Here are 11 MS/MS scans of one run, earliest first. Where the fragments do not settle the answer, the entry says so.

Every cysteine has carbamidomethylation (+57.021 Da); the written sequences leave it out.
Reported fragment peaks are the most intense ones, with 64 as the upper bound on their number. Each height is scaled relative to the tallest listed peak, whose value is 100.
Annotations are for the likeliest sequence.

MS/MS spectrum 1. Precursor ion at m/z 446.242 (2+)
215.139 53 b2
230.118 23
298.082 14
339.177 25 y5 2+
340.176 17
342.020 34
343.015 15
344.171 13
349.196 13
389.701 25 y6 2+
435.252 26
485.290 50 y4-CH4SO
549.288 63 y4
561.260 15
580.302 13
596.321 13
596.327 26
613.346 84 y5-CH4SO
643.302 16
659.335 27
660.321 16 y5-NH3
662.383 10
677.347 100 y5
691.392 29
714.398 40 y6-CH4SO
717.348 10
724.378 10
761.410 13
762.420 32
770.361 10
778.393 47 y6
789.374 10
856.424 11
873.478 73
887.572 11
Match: LTQNIM[+15.9949]R
Confidence: 0.80
Precursor neutral mass: 890.469 Da

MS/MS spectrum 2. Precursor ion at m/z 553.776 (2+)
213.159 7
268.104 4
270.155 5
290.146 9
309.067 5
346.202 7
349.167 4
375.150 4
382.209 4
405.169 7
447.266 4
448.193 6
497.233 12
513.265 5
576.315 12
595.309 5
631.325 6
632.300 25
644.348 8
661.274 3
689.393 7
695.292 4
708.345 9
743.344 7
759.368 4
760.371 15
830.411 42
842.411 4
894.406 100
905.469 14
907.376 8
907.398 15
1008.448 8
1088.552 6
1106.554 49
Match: no reliable match
Precursor neutral mass: 1105.537 Da

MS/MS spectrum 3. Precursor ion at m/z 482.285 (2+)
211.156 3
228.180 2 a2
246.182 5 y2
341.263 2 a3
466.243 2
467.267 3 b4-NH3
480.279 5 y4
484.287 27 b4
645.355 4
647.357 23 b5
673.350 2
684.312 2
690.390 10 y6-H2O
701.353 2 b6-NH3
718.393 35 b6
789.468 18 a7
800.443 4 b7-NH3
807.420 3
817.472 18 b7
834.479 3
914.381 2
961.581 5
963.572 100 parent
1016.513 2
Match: RVIDYAVK
Confidence: 0.75
Precursor neutral mass: 962.555 Da

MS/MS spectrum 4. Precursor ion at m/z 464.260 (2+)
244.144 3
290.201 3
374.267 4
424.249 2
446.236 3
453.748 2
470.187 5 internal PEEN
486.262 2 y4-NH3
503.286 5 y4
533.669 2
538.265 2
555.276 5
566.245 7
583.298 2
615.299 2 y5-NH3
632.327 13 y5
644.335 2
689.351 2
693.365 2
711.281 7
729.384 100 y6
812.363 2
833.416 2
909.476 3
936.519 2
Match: VVPEENLK
Confidence: 0.65
Precursor neutral mass: 926.505 Da

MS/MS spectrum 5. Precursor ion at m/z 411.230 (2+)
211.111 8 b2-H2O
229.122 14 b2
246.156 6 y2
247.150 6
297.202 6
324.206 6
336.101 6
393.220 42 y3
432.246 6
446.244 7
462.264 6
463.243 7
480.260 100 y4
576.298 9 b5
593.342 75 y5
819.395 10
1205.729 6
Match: EVLSFAR
Confidence: 0.85
Formula: C37H60N10O11
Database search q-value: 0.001
Precursor neutral mass: 820.445 Da
Order not fixed by the main ion series: E1-V2, A6-R7

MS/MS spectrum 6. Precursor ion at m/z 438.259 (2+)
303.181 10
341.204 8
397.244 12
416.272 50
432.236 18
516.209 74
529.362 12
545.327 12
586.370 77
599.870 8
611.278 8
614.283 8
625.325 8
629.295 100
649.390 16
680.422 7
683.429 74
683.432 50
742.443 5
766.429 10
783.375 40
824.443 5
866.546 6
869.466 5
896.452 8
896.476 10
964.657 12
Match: no reliable match
Precursor neutral mass: 874.503 Da

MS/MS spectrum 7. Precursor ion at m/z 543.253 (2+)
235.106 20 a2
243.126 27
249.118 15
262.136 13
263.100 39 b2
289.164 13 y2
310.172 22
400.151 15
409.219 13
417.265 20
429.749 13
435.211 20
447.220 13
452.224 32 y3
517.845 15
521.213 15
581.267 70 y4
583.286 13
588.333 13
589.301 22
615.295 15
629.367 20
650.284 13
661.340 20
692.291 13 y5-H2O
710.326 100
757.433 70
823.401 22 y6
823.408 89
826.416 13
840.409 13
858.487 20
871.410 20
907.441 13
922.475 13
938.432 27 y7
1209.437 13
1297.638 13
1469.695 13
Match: FDLEEYNR
Confidence: 0.90
Formula: C48H68N12O17
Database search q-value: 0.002
Precursor neutral mass: 1084.491 Da
Order not fixed by the main ion series: L3-E4, N7-R8

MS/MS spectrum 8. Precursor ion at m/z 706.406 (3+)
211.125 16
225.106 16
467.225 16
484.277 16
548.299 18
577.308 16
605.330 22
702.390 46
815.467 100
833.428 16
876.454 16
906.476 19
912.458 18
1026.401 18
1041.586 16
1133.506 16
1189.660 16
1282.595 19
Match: unknown
Precursor neutral mass: 2116.196 Da

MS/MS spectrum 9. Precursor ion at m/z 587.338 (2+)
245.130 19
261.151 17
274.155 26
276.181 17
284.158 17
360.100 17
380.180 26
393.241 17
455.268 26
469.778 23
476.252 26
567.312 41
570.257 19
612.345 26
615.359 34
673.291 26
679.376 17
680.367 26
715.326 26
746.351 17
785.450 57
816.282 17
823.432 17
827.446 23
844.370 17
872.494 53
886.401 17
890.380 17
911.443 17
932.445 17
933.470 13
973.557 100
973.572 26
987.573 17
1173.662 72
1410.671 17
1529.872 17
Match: unknown
Precursor neutral mass: 1172.661 Da

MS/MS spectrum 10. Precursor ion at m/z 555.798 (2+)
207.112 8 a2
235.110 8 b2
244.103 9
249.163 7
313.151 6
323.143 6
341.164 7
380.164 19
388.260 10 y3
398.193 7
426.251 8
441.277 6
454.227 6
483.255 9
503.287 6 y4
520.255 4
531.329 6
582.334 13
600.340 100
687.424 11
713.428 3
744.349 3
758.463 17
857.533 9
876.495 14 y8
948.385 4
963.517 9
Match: SFKTSGDLQK
Confidence: 0.40
Precursor neutral mass: 1109.581 Da

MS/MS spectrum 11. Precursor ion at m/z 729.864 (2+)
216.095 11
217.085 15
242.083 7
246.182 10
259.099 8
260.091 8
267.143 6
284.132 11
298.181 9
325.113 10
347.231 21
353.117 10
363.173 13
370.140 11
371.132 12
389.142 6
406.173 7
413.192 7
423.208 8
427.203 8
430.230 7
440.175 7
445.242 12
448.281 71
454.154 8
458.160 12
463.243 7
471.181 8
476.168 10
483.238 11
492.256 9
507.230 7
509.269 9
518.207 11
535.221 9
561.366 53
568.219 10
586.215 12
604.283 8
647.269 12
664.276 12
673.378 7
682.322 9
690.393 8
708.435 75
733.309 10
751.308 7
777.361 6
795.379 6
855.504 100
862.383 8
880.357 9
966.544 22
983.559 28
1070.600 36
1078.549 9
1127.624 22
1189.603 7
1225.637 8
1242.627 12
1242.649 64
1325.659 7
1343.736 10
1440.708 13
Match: no confident match
Precursor neutral mass: 1457.713 Da

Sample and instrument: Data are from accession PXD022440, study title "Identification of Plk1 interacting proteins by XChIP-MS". Organism of origin: Xenopus laevis. The study asks which chromatin-bound and nuclear proteins interact with Polo-like kinase 1 during unperturbed DNA replication in Xenopus egg extracts. Sperm nuclei replicated in extract for 15 or 60 minutes were cross-linked, their chromatin was sheared, and it was immunoprecipitated with anti-Plk1 or pre-immune control serum before shotgun proteomics. Recorded for this sample: material: chromatin immunoprecipitate from sperm nuclei replicated in egg extract; extract: formaldehyde cross-linked chromatin immunoprecipitation, in-gel tryptic digest. The proteins underwent trypsin digestion. What were the spectra measured on? TripleTOF 4600.